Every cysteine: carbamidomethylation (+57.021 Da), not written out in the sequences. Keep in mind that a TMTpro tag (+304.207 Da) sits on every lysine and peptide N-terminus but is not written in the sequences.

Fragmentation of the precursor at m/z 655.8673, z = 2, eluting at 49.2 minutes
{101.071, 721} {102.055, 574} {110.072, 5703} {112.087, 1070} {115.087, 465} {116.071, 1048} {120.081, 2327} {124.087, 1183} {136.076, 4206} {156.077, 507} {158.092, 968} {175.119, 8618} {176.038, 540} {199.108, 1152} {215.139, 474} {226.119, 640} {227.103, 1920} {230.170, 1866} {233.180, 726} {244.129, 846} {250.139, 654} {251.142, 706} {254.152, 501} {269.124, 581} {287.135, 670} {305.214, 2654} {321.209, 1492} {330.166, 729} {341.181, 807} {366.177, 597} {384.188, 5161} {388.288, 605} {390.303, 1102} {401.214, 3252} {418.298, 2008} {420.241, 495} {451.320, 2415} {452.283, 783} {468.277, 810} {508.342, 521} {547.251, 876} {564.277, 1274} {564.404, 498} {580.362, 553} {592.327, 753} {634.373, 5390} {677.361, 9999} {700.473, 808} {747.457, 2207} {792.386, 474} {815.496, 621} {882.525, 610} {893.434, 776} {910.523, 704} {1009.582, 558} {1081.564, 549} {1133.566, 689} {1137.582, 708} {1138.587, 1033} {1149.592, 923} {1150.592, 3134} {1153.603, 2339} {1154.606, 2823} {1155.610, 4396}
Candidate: LTDLYPER, probability 99%
Molecular formula: C53[13C]7H96N12[15N]2O18 | Calculated monoisotopic mass: 1309.7203 Da | Precursor error: -0.2 ppm | Intensity explained: 54% | Backbone bonds with an ion: 6 of 7 | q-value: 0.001 | Source protein: Septin-2 (SEPTIN2, Q15019) | Organism: Homo sapiens | Neutral mass: 1309.720 Da | Peptide ends: one end was not made by the enzyme
Explained peaks: {"immonium E": 102.06, "immonium R-NH3": 112.09, "immonium Y": 136.08, "y1-NH3": 158.09, "y1": 175.12, "PE-CO internal": 199.11, "PE internal": 227.10, "y2-NH3": 287.14, "cleaved tag": 305.21, "TDL internal": 330.17, "y3-NH3": 384.19, "a1": 390.30, "y3": 401.21, "b1": 418.30, "y4-NH3": 547.25, "y4": 564.28, "b3": 634.37, "y5": 677.36, "b4": 747.46, "y6": 792.39, "a5": 882.53, "y7": 893.43, "b5": 910.52}

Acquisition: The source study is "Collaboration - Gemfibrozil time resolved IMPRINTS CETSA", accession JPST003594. The sample was obtained from Homo sapiens. Experimental condition: strain: PC3; fraction: 8. Enzyme: trypsin. MS/MS on Q Exactive, fragmentation by HCD.